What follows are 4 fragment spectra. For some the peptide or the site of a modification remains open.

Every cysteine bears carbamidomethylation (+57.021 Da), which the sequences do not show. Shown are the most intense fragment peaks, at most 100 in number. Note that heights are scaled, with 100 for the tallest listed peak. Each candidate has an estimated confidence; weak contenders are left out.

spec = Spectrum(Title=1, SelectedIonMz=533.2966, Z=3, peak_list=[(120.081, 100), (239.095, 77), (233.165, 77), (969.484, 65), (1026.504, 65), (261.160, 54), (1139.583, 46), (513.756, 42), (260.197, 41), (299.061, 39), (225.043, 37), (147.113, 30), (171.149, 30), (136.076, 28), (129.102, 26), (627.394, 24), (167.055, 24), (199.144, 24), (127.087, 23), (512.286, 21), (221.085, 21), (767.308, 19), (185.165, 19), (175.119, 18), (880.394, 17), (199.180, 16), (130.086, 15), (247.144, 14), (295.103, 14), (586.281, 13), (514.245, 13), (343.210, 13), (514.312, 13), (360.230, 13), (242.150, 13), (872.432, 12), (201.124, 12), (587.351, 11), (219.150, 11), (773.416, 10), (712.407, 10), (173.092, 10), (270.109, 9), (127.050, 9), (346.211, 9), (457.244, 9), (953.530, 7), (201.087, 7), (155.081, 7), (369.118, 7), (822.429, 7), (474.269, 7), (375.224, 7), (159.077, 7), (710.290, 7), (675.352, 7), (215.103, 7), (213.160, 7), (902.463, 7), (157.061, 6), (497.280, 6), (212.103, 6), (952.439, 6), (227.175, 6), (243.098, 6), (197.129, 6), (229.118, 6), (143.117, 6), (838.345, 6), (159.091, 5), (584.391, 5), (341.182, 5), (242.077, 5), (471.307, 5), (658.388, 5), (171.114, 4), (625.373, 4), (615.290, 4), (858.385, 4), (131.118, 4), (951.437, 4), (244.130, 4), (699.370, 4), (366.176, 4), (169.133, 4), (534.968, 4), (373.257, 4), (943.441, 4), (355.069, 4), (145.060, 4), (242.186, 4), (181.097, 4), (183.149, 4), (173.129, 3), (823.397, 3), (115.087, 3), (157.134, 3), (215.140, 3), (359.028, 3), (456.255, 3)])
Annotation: y1 +K (147.113), y2 +I (260.197), y3 +D (375.224), y4 +H (512.286), y5 +I (625.373), y6 +S (712.407), y7 +C (872.432), y8 +P (969.484), y9 +G (1026.504), y9^2 (513.756), y10 +I (1139.583), b2 +LF (261.160), b3 +V (360.230), y1-18 (129.102), y1-17 (130.086), y2-18 (242.186), a2 (233.165), GP-28 internal (127.087), IG-28 internal (143.117), GP internal (155.081), IG internal (171.114), VV-28 internal (171.149), SI-28 internal (173.129), VI-28 internal (185.165), VV internal (199.144), SI internal (201.124), VI internal (213.160), FV-28 internal (219.150), DI internal (229.118), FV internal (247.144), FVV internal (346.211), IHD internal (366.176), PCSIHD internal (710.290), imm F (120.081)
Proposed sequence: LFVVIGPCSIHDIK
P(correct): 99%
Close rivals: none close
Chemical formula: C74H120N18O19S
Backbone bonds with an ion: 12 of 13
Neutral mass: 1596.868 Da

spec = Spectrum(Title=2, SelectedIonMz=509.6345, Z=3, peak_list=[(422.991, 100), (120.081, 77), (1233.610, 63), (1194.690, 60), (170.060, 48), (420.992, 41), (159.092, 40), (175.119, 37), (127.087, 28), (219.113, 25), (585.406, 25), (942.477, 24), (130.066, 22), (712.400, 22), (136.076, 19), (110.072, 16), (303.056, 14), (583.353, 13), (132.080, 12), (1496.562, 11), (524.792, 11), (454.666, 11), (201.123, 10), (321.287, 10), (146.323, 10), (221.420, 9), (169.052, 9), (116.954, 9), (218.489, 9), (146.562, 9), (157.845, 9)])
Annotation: y1 +R (175.119), y5 (585.406), b5 (583.353), b6 +E (712.400), b8 +TE (942.477), b2-17^2 (127.087)
Proposed sequence: RIEALETELAIIR
P(correct): 90%
Close rivals: none close
Chemical formula: C67H119N19O21
Backbone bonds with an ion: 4 of 12
Taxon: Pseudomonas aeruginosa
Neutral mass: 1525.882 Da

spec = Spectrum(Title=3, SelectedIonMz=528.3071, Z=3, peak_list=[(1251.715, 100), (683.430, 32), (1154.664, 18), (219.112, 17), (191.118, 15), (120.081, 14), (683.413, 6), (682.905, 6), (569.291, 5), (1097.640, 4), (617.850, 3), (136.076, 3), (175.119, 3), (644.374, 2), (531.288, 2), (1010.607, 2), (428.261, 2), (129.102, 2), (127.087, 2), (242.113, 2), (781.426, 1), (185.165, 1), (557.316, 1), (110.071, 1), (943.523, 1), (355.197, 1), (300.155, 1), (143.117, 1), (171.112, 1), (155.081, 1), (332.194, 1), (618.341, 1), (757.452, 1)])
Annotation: b2 +LG (171.112), b13 (1154.664), b14 +P (1251.715), a2 (143.117)
Proposed sequence: LGIVSGGDLTAAVPLLS
P(correct): 60%
Close rivals: none close
Neutral mass: 1581.899 Da

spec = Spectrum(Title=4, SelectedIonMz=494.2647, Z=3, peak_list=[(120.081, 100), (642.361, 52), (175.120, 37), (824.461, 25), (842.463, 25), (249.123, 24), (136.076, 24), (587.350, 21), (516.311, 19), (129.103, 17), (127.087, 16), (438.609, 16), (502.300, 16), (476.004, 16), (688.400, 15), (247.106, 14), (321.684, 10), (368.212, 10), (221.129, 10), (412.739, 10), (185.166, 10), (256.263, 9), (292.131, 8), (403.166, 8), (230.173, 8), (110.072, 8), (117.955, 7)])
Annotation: y1 +R (175.120), y4 +EVI (516.311), y5 +A (587.350), y6 +T (688.400), y8 +GP (842.463), b3 +SGF (292.131), y8-18 (824.461), y8-18^2 (412.739), FT-28 internal (221.129), FT internal (249.123), imm F (120.081)
Proposed sequence: SGFTFVGPTAEVIR
P(correct): 90%
Close rivals: none close
Chemical formula: C68H105N17O20
Backbone bonds with an ion: 6 of 13
Taxon: Pseudomonas aeruginosa
Neutral mass: 1479.772 Da

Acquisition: The sample was taken from Pseudomonas aeruginosa BWHPSA046. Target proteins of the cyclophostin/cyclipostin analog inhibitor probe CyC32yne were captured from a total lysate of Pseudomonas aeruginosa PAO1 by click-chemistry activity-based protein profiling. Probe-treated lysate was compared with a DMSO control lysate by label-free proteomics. The proteins had been digested by trypsin. Spectra were acquired on Q Exactive Plus. These are deconvoluted peaks, so an ion of higher charge, the precursor included, can appear at its 1+ m/z.